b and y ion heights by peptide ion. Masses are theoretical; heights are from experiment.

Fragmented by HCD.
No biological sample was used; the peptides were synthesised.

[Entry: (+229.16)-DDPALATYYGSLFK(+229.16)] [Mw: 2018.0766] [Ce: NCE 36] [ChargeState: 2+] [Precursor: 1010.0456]
Ion m/z	RelativeIntensity	Annotation
345.197	150	b1
376.276	220	y1
460.224	1000	b2
523.344	170	y2
557.277	40	b3
628.314	180	b4
636.428	80	y3
723.460	60	y4
741.398	180	b5
780.482	180	y5
812.435	130	b6
913.483	90	b7
943.545	170	y6
1076.546	70	b8
1106.608	100	y7
1207.656	110	y8
1239.609	40	b9
1278.693	120	y9
1296.631	20	b10
1383.663	30	b11
1391.777	50	y10
1462.814	20	y11
1496.747	20	b12
1559.867	220	y12
1643.815	20	b13
1674.894	20	y13

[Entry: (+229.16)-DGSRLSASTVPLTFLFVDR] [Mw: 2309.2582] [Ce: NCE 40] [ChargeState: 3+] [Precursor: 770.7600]
Ion m/z	RelativeIntensity	Annotation
175.119	860	y1
290.146	60	y2
323.180	130	b4 2+
345.197	120	b1
389.214	60	y3
402.219	30	b2
423.238	40	b6 2+
458.756	40	b7 2+
489.251	50	b3
502.272	140	b8 2+
536.283	180	y4
552.796	480	b9 2+
602.330	540	b10 2+
645.352	30	b4
649.367	180	y5
650.857	160	b11 2+
707.399	250	b12 2+
733.406	10	y13 2+
757.922	280	b13 2+
758.436	160	b5
796.435	230	y6
831.457	170	b14 2+
845.468	10	b6
887.999	50	b15 2+
897.483	460	y7
916.505	20	b7
961.533	30	b16 2+
983.541	210	y18 2+
1003.537	50	b8
1010.567	250	y8
1068.581	60	b18 2+
1104.585	180	b9
1107.620	1000	y9
1203.653	180	b10
1206.688	80	y10
1307.736	50	y11
1394.768	50	y12
1413.790	20	b12
1465.805	30	y13
1514.838	10	b13
1552.837	40	y14
1665.921	20	y15

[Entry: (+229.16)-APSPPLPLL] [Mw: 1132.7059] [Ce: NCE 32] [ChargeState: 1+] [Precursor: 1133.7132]
Ion m/z	RelativeIntensity	Annotation
245.186	10	y2
301.207	320	b1
342.239	120	y3
398.260	60	b2
485.292	380	b3
582.345	30	b4
649.428	1000	y6
679.398	30	b5
736.460	20	y7
792.482	470	b6
833.513	150	y8
1002.619	90	b8

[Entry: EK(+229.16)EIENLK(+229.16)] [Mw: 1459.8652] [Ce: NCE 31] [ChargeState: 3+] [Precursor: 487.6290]
Ion m/z	RelativeIntensity	Annotation
245.184	20	y2 2+
302.205	10	y3 2+
308.679	30	b3 2+
376.276	590	y1
429.742	20	b5 2+
486.764	10	b6 2+
487.308	1000	b2
487.790	340	y6 2+
489.360	210	y2
543.306	10	b7 2+
603.403	320	y3
616.350	540	b3
729.434	100	b4
732.445	300	y4
845.529	10	y5
858.477	60	b5
972.520	20	b6

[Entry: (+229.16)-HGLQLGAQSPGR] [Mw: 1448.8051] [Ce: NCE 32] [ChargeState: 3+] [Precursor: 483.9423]
Ion m/z	RelativeIntensity	Annotation
165.100	40	y3 2+
175.119	50	y1
184.118	20	b1 2+
212.629	60	b2 2+
232.140	20	y2
269.171	110	b3 2+
272.646	20	y5 2+
329.193	200	y3
333.200	890	b4 2+
367.229	210	b1
389.742	100	b5 2+
393.217	10	y8 2+
416.225	360	y4
418.253	210	b6 2+
424.251	290	b2
453.772	30	b7 2+
537.335	690	b3
544.284	310	y5
615.321	250	y6
665.393	480	b4
672.342	1000	y7
778.477	50	b5
785.426	390	y8
835.499	50	b6
906.536	40	b7
913.485	40	y9

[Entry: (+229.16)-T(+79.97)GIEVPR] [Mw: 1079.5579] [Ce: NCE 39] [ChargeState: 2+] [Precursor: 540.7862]
Ion m/z	RelativeIntensity	Annotation
175.119	610	y1
272.172	730	y2
371.240	1000	y3
411.184	250	b1
468.206	40	b2
500.283	530	y4
581.290	150	b3
613.367	220	y5
670.388	550	y6
710.332	400	b4